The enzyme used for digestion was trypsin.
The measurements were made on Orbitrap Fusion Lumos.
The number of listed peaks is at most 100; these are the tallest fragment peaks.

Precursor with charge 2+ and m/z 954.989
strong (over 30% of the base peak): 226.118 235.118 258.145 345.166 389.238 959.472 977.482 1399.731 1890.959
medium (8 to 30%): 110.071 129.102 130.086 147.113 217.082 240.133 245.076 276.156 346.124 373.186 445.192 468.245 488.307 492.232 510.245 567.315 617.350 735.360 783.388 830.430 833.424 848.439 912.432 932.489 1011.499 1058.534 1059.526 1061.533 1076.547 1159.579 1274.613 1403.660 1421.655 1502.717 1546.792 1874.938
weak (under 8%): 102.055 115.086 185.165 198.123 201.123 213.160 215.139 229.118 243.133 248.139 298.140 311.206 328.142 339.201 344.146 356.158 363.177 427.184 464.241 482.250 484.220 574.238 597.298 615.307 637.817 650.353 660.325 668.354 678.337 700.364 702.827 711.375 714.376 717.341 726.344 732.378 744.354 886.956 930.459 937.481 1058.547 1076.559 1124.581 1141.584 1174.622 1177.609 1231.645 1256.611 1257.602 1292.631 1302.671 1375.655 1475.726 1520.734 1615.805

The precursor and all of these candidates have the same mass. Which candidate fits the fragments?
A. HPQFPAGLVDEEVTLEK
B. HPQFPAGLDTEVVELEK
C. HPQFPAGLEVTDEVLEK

C. Matching the b and y ions to the spectrum gives 17 for A, 19 for B and 27 for C.

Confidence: 99%
Peak assignments: 102.055: immonium E, 110.071: immonium H, 129.102: y1-H2O, 130.086: y1-NH3, 147.113: y1, 185.165: int(VL-CO), 198.123: int(PQ-CO), 201.123: int(VT), 213.160: int(VL), 215.139: int(LE-CO), 217.082: int(TD), 226.118: int(PQ), 229.118: int(EV), 235.118: b2, 243.133: int(LE), 245.076: int(DE), 258.145: y2-H2O, 276.156: y2, 339.201: int(PAGL), 344.146: int(DEV), 345.166: b3-H2O, 346.124: int(TDE), 363.177: b3, 373.186: int(PQF), 389.238: y3, 445.192: int(EVTD), 468.245: int(PAGLE), 482.250: a4, 488.307: y4, 492.232: b4-H2O, 510.245: b4, 567.315: int(PAGLEV), 617.350: y5, 637.817: b12-H2O^2, 660.325: b6-H2O, 678.337: b6, 700.364: y13^2, 702.827: b13-NH3^2, 717.341: b7-H2O, 732.378: y6, 735.360: b7, 830.430: b8-H2O, 833.424: y7, 848.439: b8, 932.489: y8, 959.472: b9-H2O, 977.482: b9, 1058.547: b10-H2O, 1059.526: b10-NH3, 1061.533: y9, 1076.547: b10, 1159.579: b11-H2O, 1174.622: y10, 1177.609: b11, 1231.645: y11, 1274.613: b12-H2O, 1292.631: b12, 1302.671: y12, 1399.731: y13, 1403.660: b13-H2O, 1421.655: b13, 1502.717: b14-H2O, 1520.734: b14, 1546.792: y14, 1615.805: b15-H2O